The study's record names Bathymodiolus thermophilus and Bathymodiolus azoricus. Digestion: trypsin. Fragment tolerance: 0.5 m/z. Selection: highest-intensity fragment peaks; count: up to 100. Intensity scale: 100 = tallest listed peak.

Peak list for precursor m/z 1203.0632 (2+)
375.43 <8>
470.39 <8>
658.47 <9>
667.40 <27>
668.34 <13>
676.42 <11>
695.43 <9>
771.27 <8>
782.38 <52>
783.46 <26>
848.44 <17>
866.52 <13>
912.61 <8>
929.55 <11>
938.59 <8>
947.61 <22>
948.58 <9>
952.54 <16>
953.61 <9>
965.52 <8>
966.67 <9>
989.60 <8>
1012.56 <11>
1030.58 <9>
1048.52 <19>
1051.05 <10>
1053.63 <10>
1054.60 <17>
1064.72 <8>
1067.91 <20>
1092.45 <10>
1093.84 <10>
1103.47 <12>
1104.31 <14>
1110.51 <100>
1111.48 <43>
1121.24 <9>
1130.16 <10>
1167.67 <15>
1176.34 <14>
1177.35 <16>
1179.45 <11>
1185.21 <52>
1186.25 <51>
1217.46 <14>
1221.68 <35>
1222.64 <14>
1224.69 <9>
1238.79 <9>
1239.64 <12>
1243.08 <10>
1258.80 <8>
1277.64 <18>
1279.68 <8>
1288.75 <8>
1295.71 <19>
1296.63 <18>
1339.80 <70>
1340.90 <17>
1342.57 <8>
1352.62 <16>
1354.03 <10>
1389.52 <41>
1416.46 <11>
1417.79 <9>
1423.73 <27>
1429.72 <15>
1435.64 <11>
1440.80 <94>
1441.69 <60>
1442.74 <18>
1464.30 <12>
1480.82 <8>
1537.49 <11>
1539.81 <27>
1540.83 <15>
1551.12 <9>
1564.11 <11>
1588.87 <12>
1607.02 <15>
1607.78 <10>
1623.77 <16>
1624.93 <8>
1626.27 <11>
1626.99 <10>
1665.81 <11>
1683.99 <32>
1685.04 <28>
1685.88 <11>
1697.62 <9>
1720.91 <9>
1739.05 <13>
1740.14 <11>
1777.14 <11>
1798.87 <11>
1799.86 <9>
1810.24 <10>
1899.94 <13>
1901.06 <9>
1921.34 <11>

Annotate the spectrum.
375.43 -> y3, 667.40 -> y5, 668.34 -> y5+i, 782.38 -> y6, 783.46 -> y6+i, 848.44 -> b9-H2O, 866.52 -> b9, 947.61 -> b10-H2O, 948.58 -> b10-H2O+i, 952.54 -> y8, 953.61 -> y8+i, 965.52 -> b10, 1048.52 -> b11-H2O, 1053.63 -> y9, 1110.51 -> y10, 1111.48 -> y10+i, 1167.67 -> b12, 1238.79 -> y11, 1277.64 -> b13-H2O, 1295.71 -> b13, 1296.63 -> b13+i, 1339.80 -> y12, 1340.90 -> y12+i, 1352.62 -> b14, 1423.73 -> y13-NH3, 1440.80 -> y13, 1441.69 -> y13+i, 1539.81 -> y14, 1540.83 -> y14+i, 1623.77 -> b17, 1624.93 -> b17+i, 1626.99 -> y15, 1683.99 -> y16, 1685.04 -> y16+i, 1720.91 -> b18-H2O, 1739.05 -> b18, 1740.14 -> b18+i, 1798.87 -> y17, 1799.86 -> y17+i, 1899.94 -> y18, 1901.06 -> y18+i

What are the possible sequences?
VTASFTDGSVTTQGTGIDYENNK
How sure: 0.99
Alternative assignments: nothing close

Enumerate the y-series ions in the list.
y3, y5, y6, y8, y9, y10, y11, y12, y13, y14, y15, y16, y17 and y18.

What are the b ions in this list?
b9, b10, b12, b13, b14, b17 and b18.

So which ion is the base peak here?
m/z 1110.51 is labelled y10, which refers to the last 10 residues (GTGIDYENNK), charge 1+.